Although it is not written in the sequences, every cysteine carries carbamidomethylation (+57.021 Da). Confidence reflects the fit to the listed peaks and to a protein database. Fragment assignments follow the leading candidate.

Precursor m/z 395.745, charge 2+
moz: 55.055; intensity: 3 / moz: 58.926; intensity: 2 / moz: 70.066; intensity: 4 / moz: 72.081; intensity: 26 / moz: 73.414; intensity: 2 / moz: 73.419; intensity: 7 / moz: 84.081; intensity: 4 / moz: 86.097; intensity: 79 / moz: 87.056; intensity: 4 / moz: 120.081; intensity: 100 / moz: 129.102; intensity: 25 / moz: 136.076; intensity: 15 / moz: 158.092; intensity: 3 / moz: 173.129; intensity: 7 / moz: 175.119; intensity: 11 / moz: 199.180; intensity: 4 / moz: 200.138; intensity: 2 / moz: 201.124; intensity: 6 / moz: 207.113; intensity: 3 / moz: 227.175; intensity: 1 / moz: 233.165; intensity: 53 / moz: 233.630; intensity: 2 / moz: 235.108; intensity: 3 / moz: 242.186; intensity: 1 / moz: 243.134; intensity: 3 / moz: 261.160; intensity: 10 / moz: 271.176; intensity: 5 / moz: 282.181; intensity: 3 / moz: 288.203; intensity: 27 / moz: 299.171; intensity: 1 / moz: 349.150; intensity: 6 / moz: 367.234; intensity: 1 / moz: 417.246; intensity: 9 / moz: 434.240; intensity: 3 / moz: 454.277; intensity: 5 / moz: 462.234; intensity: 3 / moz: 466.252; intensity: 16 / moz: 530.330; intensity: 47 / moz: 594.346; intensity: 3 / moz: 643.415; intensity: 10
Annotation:
417.25,y4
643.42,y6
261.16,b2
530.33,b5
129.10,y1-H2O
233.17,a2
199.18,internal LL-CO
227.18,internal LL
72.08,imm V
84.08,imm K-NH3
86.10,imm L/I
87.06,imm N
120.08,imm F
Possible sequences:
#1 FLLVGNK (85%)
PTMs: none
Theoretical neutral mass: 789.4749 Da
Matched intensity: 72%
Protein's organism: Nematostella vectensis
Observed mass: 789.475 Da
Peptide ends: one end was not made by the enzyme
Residues the ladder does not order: V4-G5, N6-K7

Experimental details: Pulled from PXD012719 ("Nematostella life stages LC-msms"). The material is from Nematostella vectensis. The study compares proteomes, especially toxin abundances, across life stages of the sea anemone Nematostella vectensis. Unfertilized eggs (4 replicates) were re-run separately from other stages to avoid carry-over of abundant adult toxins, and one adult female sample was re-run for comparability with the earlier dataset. Protein cleavage by trypsin. These are HCD spectra acquired on Q Exactive.